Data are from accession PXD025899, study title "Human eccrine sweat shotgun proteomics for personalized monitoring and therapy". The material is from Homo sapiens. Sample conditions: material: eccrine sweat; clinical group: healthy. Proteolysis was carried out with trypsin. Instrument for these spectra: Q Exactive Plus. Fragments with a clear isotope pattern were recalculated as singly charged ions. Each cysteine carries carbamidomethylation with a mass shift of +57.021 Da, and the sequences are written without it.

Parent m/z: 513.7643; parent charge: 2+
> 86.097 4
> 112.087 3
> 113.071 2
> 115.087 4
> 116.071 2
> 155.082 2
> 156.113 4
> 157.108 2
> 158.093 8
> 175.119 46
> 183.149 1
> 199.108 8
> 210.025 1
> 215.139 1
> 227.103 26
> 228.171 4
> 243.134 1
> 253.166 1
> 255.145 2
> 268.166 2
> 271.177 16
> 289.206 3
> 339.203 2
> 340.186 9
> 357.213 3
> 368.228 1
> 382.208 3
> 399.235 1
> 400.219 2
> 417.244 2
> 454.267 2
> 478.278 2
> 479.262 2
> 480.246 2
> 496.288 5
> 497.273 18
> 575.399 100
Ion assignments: no assignments
Sequences that fit: not identified
Measured neutral mass: 1025.514 Da